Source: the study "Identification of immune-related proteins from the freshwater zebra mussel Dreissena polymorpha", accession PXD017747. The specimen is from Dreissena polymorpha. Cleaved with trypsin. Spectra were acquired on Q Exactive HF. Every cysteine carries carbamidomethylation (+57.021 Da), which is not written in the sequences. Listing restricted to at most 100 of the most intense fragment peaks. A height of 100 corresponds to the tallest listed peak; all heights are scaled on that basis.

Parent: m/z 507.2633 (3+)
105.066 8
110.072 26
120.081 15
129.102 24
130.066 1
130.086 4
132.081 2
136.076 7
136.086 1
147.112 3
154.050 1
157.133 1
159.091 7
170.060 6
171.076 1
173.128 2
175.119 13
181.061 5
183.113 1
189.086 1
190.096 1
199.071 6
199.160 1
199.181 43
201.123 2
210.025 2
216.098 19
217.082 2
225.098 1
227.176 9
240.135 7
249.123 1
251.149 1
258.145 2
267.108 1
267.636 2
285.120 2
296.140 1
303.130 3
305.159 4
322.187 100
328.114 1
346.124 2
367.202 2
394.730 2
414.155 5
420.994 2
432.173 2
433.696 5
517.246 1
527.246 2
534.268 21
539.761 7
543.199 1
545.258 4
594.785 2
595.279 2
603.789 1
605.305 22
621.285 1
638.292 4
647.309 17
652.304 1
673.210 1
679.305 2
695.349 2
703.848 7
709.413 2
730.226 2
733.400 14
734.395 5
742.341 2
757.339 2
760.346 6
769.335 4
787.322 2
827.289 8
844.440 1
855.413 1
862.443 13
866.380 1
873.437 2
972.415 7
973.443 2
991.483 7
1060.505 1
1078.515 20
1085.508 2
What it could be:
#1 ILSQSEEKAPDFR (prob. 99%)
Monoisotopic mass: 1518.7678 Da
Precursor mass error: +0.2 ppm
Explained intensity: 67%
Bond coverage: 11 of 12
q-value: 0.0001
Observed mass: 1518.768 Da
Order not fixed by the main ion series: P10-D11
Peak annotations: 120.08 [Imm-F]; 173.13 [int. LS-CO]; 175.12 [y1]; 183.11 [int. LS-H2O]; 189.09 [int. SE-CO]; 199.07 [int. SE-H2O]; 199.18 [a2]; 201.12 [int. LS]; 216.10 [int. SQ]; 217.08 [int. SE]; 227.18 [b2]; 240.14 [int. EK-H2O]; 258.15 [int. EK]; 267.64 [y4(2+)]; 285.12 [int. SQS-H2O]; 303.13 [int. SQS]; 305.16 [y2-NH3]; 322.19 [y2]; 328.11 [int. SEE-H2O]; 346.12 [int. SEE]; 367.20 [y6(2+)]; 432.17 [int. SQSE]; 517.25 [y4-NH3]; 534.27 [y4]; 539.76 [y9(2+)]; 594.79 [y10-H2O(2+)]; 595.28 [y10-NH3(2+)]; 603.79 [y10(2+)]; 605.31 [y5]; 647.31 [y11(2+)]; 703.85 [y12(2+)]; 733.40 [y6]; 844.44 [y7-H2O]; 862.44 [y7]; 991.48 [y8]; 1060.51 [y9-H2O]; 1078.52 [y9]